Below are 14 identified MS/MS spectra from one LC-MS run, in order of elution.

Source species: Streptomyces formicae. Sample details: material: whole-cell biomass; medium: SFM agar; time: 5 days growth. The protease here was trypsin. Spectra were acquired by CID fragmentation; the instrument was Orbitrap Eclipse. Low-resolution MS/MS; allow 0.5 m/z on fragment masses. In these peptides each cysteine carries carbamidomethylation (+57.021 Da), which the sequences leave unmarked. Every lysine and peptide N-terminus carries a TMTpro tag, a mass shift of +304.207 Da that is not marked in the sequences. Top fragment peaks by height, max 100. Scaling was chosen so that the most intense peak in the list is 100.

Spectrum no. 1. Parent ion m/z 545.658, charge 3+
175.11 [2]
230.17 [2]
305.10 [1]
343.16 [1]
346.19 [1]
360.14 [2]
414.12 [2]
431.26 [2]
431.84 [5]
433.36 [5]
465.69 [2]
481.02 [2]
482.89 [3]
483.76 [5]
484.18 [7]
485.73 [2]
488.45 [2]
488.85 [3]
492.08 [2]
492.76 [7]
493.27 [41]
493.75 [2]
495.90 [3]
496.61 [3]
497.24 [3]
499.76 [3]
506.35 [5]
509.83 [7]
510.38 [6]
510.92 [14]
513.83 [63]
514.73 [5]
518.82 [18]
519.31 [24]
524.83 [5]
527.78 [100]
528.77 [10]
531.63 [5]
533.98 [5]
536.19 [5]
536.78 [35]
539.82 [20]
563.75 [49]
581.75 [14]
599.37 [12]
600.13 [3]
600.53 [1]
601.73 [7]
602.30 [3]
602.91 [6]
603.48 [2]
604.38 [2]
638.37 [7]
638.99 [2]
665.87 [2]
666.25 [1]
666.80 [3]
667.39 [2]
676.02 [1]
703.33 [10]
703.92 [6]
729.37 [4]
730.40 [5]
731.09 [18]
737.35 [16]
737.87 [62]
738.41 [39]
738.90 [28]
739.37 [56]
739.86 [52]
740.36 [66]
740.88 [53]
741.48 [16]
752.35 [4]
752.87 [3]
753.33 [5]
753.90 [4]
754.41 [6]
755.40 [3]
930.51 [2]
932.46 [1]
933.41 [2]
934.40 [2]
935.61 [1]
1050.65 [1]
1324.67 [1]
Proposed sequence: QGNKPAAGQR (0.90)
Fragment annotation:
b1: 433.36
b4^2: 519.31
precursor-H2O^3: 539.82
y6: 599.37
b3: 604.38
b7^2: 638.37
b8^2: 666.80
b9^2: 731.09

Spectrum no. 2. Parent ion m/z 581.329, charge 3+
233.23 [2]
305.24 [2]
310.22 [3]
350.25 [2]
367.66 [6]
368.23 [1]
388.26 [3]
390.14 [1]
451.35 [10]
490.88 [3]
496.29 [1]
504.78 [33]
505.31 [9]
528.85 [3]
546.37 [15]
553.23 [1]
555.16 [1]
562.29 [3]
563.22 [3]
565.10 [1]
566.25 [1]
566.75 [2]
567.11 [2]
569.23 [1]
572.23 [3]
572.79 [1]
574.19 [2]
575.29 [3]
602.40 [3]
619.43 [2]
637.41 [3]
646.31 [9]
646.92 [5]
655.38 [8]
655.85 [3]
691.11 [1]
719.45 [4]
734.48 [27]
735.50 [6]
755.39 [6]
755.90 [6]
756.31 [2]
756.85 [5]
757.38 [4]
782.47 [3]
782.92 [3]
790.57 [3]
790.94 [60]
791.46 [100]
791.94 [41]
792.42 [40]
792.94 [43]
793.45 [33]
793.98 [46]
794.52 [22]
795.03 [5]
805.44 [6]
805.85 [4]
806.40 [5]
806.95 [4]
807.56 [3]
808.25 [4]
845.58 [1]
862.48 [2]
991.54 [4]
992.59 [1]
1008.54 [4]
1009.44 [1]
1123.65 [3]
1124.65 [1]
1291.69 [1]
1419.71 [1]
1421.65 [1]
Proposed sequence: GTRPYEPGEK (0.99)
Fragment annotation:
y1: 451.35
b6^2: 504.78
b3-NH3: 602.40
y3: 637.41
b9^2: 646.31
y4: 734.48
y4 M+1: 735.50
b6-NH3: 991.54
b6-NH3 M+1: 992.59
b6: 1008.54
b6 M+1: 1009.44
y7: 1123.65
y7 M+1: 1124.65
b9: 1291.69

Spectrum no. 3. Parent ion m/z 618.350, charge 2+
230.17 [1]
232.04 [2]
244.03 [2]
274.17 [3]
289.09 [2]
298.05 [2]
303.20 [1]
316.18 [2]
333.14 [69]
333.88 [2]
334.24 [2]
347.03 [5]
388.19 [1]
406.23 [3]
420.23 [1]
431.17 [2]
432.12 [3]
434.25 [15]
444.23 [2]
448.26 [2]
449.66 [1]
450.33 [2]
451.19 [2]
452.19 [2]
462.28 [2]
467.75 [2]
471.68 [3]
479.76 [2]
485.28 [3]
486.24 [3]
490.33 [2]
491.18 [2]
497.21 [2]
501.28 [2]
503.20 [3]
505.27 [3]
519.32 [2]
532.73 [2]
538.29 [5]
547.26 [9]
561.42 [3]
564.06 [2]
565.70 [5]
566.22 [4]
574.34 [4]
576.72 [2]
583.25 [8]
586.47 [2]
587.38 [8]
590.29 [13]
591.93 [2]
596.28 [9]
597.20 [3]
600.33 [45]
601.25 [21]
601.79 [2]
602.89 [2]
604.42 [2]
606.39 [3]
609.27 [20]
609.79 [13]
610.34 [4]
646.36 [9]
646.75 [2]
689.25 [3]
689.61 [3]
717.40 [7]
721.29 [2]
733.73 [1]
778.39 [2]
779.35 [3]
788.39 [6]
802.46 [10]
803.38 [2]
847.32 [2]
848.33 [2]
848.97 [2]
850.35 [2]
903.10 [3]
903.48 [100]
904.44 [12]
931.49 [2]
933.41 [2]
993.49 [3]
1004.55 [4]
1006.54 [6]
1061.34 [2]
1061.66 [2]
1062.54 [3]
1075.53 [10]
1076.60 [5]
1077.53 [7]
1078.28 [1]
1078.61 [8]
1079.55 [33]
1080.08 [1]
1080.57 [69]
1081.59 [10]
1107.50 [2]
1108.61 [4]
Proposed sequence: EIVAADTGR (0.99)
Fragment annotation:
y2: 232.04
y3-NH3: 316.18
y3: 333.14
a1: 406.23
y4-NH3: 431.17
b1: 434.25
y4: 448.26
y5-H2O: 501.28
b2: 547.26
y6: 590.29
precursor-H2O^2: 609.27
b3: 646.36
y7: 689.25
b4: 717.40
b5: 788.39
y8: 802.46
y8 M+1: 803.38
b6: 903.48
b6 M+1: 904.44
b7: 1004.55

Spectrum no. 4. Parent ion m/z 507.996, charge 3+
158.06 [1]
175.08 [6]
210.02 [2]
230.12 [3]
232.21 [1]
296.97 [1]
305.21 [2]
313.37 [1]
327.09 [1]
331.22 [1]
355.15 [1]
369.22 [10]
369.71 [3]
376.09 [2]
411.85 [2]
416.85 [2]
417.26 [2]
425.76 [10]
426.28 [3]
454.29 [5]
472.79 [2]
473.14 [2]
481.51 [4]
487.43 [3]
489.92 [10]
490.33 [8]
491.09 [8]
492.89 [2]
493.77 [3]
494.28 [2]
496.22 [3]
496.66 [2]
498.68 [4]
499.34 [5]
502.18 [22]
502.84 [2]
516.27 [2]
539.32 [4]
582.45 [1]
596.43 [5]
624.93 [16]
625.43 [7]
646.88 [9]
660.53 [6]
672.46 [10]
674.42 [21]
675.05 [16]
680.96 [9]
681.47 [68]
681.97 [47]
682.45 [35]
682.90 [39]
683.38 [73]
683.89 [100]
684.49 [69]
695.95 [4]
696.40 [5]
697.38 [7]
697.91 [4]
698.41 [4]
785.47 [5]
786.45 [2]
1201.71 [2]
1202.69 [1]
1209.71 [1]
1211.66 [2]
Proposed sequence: KIGVANGVR (0.90)
Fragment annotation:
y1: 175.08
b1^2: 369.22
b2^2: 425.76
b3^2: 454.29
y5-NH3: 499.34
precursor-H2O^3: 502.18
y5: 516.27
b5^2: 539.32
b6^2: 596.43
b7^2: 624.93
y7: 672.46
b8^2: 674.42
y8: 785.47
y8 M+1: 786.45

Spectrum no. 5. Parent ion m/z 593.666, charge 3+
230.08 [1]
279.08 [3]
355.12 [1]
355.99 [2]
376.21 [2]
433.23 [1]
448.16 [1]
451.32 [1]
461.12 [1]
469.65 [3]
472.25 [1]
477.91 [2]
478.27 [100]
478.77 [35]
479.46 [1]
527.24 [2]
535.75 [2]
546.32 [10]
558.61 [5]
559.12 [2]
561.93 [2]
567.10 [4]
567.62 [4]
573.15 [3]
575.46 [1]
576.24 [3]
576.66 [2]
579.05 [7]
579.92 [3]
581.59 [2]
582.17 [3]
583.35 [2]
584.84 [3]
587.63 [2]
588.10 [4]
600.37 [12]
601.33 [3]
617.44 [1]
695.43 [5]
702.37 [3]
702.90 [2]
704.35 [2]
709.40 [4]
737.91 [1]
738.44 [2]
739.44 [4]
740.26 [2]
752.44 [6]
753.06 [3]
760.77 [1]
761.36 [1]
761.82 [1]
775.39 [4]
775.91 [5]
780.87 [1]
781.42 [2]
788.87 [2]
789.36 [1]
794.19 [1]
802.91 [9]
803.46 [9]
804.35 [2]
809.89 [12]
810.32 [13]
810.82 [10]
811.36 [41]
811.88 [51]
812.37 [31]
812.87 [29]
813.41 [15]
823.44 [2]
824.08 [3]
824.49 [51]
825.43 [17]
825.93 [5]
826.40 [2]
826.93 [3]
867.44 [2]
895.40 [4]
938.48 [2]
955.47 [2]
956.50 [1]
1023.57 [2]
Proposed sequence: AGLYDAQRPINTR (0.99)
Fragment annotation:
b1: 376.21
y8^2: 478.27
b3: 546.32
y5: 600.37
y5 M+1: 601.33
b10^2: 695.43
y12^2: 702.37
b4: 709.40
b11^2: 752.44
b12^2: 802.91
b5: 824.49
b5 M+1: 825.43
b6: 895.40
y8: 955.47
y8 M+1: 956.50

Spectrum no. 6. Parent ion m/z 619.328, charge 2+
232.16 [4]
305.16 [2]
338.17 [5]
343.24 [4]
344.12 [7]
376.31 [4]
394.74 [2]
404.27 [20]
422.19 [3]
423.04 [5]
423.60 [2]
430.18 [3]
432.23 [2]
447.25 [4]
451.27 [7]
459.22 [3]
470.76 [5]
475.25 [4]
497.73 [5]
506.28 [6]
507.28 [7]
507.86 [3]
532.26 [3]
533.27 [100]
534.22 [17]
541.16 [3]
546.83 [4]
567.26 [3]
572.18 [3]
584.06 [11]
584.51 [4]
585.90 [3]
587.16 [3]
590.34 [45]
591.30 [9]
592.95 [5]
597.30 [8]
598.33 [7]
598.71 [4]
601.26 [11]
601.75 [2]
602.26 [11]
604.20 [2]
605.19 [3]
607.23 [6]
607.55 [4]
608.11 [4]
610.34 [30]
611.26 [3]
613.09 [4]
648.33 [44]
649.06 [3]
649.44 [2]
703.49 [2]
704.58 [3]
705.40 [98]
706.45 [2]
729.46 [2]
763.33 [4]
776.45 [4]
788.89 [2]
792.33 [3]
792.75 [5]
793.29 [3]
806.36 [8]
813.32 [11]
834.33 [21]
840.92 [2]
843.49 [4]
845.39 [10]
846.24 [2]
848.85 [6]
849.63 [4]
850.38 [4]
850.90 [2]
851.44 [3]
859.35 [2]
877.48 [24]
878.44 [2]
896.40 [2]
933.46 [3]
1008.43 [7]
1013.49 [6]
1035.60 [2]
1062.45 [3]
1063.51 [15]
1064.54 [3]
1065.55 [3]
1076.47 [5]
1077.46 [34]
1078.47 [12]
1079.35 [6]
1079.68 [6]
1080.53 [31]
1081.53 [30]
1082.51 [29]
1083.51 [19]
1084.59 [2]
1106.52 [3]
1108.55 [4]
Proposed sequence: VADDTAWR (0.99)
Fragment annotation:
y2-NH3: 344.12
a1: 376.31
b1: 404.27
y3: 432.23
a2: 447.25
b2: 475.25
y4: 533.27
y4 M+1: 534.22
b3: 590.34
b3 M+1: 591.30
precursor-H2O^2: 610.34
y5: 648.33
b4: 705.40
b4 M+1: 706.45
y6: 763.33
b5: 806.36
y7: 834.33
b6: 877.48
b6 M+1: 878.44
b7: 1063.51
b7 M+1: 1064.54

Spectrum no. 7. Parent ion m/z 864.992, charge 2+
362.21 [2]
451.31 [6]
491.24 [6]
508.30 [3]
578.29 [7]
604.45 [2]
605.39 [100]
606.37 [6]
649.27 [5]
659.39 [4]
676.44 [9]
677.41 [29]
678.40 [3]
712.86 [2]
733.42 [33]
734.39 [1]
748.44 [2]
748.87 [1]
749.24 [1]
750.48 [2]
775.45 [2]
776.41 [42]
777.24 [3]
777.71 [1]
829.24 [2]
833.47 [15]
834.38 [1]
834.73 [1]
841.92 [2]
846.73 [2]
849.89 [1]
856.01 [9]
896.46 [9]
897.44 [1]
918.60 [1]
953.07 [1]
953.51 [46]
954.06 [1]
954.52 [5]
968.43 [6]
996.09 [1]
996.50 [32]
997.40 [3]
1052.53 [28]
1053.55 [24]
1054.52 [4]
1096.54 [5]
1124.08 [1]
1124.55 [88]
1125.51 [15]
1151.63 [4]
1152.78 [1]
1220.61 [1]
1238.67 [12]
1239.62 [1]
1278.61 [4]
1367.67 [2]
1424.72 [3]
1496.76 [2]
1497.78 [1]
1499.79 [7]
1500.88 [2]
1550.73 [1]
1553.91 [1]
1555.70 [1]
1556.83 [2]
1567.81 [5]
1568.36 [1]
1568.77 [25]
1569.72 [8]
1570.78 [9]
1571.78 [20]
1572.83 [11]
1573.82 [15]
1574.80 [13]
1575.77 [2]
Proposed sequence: GESVVGYGAPGK (0.99)
Fragment annotation:
y1: 451.31
y2: 508.30
b3: 578.29
y3: 605.39
y3 M+1: 606.37
a4: 649.27
y4: 676.44
b4: 677.41
b4 M+1: 678.40
y5: 733.42
y5 M+1: 734.39
b5: 776.41
b5 M+1: 777.24
b6: 833.47
b6 M+1: 834.38
precursor-H2O^2: 856.01
y6: 896.46
y6 M+1: 897.44
y7: 953.51
a7: 968.43
b7: 996.50
b7 M+1: 997.40
y8: 1052.53
b8: 1053.55
b8 M+1: 1054.52
a9: 1096.54
b9: 1124.55
b9 M+1: 1125.51
y9: 1151.63
y9 M+1: 1152.78
y10: 1238.67
y10 M+1: 1239.62
b11: 1278.61
y11: 1367.67

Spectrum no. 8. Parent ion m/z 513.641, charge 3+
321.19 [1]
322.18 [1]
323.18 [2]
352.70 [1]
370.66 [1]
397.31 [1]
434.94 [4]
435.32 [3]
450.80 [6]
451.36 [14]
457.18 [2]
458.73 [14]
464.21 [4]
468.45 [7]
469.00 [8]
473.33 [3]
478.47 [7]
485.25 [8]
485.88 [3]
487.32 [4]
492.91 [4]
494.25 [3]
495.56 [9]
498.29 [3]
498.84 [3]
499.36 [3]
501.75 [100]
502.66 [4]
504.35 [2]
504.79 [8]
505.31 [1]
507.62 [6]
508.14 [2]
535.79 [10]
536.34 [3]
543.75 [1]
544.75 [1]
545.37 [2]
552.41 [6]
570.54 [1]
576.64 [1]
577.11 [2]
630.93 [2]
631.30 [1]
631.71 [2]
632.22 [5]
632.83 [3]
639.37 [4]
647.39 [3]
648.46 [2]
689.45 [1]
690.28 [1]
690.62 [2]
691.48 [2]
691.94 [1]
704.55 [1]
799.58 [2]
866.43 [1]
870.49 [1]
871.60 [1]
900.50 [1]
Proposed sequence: AYFLTSTK (0.90)
Fragment annotation:
b5^2: 450.80
y1: 451.36
b6-H2O^2: 485.25
b7-H2O^2: 535.79
y2: 552.41
y3: 639.37
b4: 799.58

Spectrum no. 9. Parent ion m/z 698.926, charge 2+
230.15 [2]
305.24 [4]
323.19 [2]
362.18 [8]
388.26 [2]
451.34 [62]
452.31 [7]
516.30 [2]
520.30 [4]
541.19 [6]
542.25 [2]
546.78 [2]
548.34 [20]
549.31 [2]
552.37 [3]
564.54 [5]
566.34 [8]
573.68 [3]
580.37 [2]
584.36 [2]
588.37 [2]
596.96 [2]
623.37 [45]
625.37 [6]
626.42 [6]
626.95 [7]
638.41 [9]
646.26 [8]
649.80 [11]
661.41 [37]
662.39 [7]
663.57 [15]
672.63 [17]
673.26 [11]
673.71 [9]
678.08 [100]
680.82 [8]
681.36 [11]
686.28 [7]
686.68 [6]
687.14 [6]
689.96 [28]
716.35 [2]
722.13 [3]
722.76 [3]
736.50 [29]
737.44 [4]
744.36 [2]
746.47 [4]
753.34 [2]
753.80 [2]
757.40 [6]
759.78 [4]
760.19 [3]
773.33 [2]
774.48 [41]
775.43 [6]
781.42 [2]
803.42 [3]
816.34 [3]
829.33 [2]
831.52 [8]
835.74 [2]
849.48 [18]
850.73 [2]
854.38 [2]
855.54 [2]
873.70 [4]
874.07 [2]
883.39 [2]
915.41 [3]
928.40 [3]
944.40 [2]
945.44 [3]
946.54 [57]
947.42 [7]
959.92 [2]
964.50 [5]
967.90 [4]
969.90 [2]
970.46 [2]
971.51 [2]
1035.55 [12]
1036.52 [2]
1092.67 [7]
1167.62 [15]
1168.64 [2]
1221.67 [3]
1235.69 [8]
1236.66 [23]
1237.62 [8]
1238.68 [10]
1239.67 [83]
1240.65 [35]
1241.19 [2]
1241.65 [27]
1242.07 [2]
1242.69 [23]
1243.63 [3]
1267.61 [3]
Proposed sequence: GWLIGDK (0.99)
Fragment annotation:
b1: 362.18
y1: 451.34
y1 M+1: 452.31
a2: 520.30
b2: 548.34
y2: 566.34
y3: 623.37
b3: 661.41
b3 M+1: 662.39
precursor-H2O^2: 689.96
y4: 736.50
y4 M+1: 737.44
a4: 746.47
b4: 774.48
b4 M+1: 775.43
b5: 831.52
y5: 849.48
b6: 946.54
b6 M+1: 947.42
y6: 1035.55
y6 M+1: 1036.52

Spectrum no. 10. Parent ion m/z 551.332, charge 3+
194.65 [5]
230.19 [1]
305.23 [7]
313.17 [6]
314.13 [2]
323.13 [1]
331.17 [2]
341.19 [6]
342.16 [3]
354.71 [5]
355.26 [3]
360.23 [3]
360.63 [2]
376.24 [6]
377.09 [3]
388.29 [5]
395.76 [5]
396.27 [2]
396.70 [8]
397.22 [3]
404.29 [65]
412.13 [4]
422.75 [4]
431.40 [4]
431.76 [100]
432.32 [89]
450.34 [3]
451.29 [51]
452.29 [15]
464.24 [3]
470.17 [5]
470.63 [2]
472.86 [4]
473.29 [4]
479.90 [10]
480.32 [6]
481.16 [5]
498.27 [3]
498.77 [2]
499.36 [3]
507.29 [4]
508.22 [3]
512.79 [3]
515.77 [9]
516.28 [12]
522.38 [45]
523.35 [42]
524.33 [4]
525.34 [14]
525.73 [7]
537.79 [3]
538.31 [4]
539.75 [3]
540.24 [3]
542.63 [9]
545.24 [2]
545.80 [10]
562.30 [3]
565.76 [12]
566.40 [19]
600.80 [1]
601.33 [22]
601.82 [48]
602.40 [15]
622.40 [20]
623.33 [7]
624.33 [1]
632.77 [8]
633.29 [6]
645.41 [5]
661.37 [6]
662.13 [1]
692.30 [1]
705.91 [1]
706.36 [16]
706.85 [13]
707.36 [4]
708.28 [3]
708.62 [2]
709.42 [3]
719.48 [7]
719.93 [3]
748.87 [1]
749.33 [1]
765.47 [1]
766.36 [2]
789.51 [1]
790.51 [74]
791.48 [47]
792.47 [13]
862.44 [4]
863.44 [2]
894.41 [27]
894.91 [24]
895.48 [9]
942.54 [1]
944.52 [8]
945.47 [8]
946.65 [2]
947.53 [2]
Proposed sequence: GFLPAPGWAK (0.99)
Fragment annotation:
y5^2: 431.76
y1: 451.29
y1 M+1: 452.29
y7^2: 516.28
y2: 522.38
b8^2: 565.76
b9^2: 601.82
b3: 622.40
b3 M+1: 623.33
b4: 719.48
b5: 790.51
b5 M+1: 791.48
y5: 862.44
y5 M+1: 863.44
b7: 944.52

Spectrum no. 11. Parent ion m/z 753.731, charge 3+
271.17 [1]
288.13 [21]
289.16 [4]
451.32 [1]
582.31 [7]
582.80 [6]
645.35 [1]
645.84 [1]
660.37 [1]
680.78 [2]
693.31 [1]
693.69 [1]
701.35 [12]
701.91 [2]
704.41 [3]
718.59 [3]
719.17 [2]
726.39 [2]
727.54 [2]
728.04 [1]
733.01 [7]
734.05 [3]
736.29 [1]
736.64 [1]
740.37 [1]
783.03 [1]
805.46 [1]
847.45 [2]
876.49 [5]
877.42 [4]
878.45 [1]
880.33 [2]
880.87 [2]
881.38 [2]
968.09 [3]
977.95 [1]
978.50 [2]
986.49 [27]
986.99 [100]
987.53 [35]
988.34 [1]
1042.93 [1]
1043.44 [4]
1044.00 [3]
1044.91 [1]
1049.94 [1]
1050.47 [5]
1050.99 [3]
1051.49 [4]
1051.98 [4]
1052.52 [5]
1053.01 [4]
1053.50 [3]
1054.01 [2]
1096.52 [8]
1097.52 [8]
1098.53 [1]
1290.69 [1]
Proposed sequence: SEEFLADWLHARPDIR (0.90)
Fragment annotation:
y2: 288.13
y9^2: 582.31
y6: 727.54
b14^2: 986.99
b7: 1096.52

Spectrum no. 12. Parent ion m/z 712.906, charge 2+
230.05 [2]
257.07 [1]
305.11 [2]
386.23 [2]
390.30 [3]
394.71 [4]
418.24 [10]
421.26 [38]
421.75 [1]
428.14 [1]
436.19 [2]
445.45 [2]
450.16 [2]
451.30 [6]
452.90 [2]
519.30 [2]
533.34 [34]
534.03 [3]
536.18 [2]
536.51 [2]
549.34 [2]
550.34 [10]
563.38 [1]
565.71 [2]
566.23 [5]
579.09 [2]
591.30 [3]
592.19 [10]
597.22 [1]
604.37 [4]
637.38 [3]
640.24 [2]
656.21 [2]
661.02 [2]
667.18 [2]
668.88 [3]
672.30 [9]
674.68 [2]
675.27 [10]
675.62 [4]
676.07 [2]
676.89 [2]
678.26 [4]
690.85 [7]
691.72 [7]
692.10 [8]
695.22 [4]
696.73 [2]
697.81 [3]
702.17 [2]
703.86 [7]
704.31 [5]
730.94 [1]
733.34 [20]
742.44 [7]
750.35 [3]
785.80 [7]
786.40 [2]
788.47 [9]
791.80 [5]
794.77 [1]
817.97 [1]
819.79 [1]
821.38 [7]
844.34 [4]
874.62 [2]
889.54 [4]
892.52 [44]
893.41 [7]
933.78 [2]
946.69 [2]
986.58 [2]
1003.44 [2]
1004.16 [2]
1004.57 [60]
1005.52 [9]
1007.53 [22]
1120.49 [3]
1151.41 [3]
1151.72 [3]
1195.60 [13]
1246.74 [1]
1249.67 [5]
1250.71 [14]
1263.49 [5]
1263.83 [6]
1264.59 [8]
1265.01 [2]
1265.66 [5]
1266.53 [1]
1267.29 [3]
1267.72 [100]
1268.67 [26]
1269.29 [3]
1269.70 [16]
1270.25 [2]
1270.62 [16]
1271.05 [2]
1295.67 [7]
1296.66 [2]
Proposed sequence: LDAAITDFVR (0.99)
Fragment annotation:
a1: 390.30
b1: 418.24
y3: 421.26
y4-NH3: 519.30
b2: 533.34
y4: 536.18
b3: 604.37
y5: 637.38
b4: 675.27
precursor-H2O^2: 703.86
y6-NH3: 733.34
y6: 750.35
b5: 788.47
y7: 821.38
b6: 889.54
y8: 892.52
y8 M+1: 893.41
b7-H2O: 986.58
b7: 1004.57
b7 M+1: 1005.52
y9: 1007.53
b8: 1151.72
b9: 1250.71

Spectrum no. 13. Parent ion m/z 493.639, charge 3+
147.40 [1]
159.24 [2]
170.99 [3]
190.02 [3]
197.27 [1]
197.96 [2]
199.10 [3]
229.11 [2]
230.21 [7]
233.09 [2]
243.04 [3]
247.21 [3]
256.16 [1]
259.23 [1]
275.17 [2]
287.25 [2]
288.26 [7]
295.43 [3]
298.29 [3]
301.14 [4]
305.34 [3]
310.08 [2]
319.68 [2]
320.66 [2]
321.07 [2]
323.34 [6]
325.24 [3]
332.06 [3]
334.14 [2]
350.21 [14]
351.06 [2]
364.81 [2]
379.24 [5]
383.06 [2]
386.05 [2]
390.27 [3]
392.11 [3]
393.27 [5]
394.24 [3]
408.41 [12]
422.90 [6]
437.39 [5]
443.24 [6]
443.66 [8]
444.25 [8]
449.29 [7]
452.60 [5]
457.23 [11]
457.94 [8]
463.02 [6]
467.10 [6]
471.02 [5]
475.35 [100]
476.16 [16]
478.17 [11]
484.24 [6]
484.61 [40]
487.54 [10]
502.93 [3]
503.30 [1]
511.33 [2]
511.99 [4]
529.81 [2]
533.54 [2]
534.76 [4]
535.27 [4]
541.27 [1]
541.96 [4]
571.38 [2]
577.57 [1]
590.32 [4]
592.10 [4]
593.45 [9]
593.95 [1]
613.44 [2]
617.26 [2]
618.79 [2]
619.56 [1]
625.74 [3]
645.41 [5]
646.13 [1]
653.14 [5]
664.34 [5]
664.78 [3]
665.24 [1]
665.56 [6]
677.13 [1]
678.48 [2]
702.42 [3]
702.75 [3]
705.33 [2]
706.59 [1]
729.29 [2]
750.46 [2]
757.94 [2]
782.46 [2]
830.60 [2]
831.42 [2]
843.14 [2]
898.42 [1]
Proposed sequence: GIGLGIASLFAR (0.99)
Fragment annotation:
y3: 393.27
b6^2: 408.41
b7^2: 444.25
b2-H2O: 457.23
b2: 475.35
b2 M+1: 476.16
b8-H2O^2: 478.17
b8^2: 487.54
y5: 593.45
b4: 645.41
y6: 664.34
b5: 702.42

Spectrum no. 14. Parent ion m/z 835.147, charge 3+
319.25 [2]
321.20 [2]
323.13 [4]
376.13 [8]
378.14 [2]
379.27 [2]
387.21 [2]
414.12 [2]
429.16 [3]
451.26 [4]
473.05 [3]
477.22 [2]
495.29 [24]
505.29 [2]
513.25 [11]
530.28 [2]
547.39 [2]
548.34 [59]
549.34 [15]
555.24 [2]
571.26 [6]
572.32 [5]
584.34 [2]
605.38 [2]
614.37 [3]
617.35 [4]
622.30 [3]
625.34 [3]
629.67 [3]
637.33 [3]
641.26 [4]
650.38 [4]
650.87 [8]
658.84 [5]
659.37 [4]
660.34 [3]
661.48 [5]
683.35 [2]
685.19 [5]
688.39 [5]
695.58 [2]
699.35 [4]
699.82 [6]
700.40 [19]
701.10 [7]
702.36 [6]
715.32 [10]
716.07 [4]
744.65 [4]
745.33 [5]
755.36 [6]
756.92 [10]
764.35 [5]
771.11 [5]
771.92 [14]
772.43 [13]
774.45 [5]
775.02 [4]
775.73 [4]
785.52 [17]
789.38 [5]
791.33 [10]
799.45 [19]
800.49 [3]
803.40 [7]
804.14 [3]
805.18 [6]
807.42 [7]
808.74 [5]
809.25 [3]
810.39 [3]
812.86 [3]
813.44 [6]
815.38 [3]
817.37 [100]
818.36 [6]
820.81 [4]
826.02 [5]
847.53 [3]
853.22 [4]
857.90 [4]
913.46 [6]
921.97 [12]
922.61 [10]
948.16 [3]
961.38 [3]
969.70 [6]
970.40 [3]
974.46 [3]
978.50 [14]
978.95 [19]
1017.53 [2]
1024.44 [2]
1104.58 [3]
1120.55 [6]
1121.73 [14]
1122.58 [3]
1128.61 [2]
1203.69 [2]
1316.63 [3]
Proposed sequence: STFTEVAYLLINGELPK (0.99)
Fragment annotation:
y1: 451.26
y2: 548.34
y2 M+1: 549.34
y3: 661.48
b10^2: 715.32
b11^2: 771.92
y12^2: 817.37
y5: 847.53
b14^2: 921.97
b15^2: 978.95
b8: 1203.69
b9: 1316.63